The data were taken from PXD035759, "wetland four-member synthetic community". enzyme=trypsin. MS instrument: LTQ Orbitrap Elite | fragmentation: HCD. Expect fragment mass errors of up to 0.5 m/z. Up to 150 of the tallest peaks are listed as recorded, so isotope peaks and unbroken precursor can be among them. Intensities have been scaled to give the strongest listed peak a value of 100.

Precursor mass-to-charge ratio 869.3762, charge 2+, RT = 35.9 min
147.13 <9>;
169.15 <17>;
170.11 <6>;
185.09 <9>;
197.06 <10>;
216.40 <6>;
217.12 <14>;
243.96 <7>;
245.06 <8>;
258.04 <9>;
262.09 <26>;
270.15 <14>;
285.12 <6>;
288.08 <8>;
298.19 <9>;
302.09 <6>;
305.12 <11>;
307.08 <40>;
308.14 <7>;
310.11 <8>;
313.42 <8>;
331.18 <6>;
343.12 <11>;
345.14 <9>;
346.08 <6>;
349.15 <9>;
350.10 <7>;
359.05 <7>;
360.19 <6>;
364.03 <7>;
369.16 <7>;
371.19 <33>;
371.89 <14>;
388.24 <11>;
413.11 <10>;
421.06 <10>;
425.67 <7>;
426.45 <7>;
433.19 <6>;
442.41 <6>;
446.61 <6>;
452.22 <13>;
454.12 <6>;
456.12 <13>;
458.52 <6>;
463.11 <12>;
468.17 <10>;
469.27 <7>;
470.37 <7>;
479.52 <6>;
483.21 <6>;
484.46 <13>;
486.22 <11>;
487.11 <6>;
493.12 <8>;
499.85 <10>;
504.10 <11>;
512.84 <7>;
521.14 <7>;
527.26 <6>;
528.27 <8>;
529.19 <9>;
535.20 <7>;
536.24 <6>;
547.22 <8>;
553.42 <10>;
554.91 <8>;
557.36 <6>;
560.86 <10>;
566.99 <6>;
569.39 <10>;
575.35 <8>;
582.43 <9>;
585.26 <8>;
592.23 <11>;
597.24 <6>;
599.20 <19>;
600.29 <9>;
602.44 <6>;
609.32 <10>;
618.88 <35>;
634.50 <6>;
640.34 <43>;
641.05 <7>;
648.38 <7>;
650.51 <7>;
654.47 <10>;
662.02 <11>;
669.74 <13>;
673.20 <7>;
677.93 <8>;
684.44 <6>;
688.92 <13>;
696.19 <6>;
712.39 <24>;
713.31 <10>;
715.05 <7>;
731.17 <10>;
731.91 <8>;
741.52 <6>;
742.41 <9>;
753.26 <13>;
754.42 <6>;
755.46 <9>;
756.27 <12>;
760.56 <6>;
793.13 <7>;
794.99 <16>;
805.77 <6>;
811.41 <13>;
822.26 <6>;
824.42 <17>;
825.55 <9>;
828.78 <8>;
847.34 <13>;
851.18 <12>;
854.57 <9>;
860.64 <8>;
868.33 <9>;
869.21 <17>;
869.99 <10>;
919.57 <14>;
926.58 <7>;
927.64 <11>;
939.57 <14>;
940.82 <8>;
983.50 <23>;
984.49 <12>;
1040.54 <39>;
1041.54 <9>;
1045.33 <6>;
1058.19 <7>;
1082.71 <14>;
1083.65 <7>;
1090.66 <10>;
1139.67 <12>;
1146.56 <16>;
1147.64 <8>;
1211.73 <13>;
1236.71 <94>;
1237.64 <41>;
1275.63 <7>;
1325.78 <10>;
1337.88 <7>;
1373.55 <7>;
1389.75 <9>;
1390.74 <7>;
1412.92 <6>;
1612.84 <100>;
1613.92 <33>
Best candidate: M(+15.99)NSNEYGDVLFM(+15.99)SAK
Confidence in the match: 0.99
Alternative assignments: none
Elemental formula: C73H112N18O27S2
Calculated mass: 1736.7386 Da
Error: -0.4 ppm
Share of listed intensity explained: 16%
Cleavages seen: 12 of 14
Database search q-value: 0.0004
Observed mass: 1736.738 Da
Order not shown by the fragments: M1-N2, S13-A14
Fragment ions:
m/z 147.13: y_1
m/z 305.12: y_3
m/z 452.22: y_4
m/z 599.20: y_5
m/z 712.39: y_6
m/z 811.41: y_7
m/z 926.58: y_8
m/z 983.50: y_9
m/z 1146.56: y_10
m/z 1275.63: y_11
m/z 1389.75: y_12
m/z 262.09: b_2
m/z 349.15: b_3
m/z 463.11: b_4
m/z 592.23: b_5
m/z 288.08: y_3-NH3
m/z 245.06: b_2-NH3
m/z 331.18: b_3-H2O
m/z 860.64: prec-H2O^2
m/z 600.29: y_5+i
m/z 713.31: y_6+i
m/z 984.49: y_9+i
m/z 1147.64: y_10+i
m/z 1390.74: y_12+i